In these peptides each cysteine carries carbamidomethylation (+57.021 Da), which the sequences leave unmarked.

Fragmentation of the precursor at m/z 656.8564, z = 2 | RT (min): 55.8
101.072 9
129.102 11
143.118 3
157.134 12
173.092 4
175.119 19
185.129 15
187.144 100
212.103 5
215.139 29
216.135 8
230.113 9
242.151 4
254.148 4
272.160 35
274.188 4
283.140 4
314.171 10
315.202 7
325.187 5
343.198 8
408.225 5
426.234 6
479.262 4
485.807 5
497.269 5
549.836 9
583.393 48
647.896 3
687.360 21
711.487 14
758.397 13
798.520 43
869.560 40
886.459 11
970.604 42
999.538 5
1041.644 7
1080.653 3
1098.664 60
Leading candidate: ALELQAPGVMQR (99%)
Modified residues: none | Molecular formula: C56H97N17O17S | Calculated monoisotopic mass: 1311.6969 Da | Error: +1.0 ppm | Explained intensity: 18% | Bond coverage: 6 of 11 | Observed mass: 1311.698 Da
Peak labels: 175.119 y1+ | 687.360 y6+ | 758.397 y7+ | 886.459 y8+ | 999.538 y9+ | 185.129 b2+ | 314.171 b3+ | 157.134 a2+ | 101.072 immonium Q

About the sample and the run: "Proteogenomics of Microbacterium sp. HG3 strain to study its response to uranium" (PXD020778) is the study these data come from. Taxonomy: Microbacterium sp. Experimental condition: strain: HG3. Enzymatic digestion was performed using trypsin. Spectra from Q Exactive HF.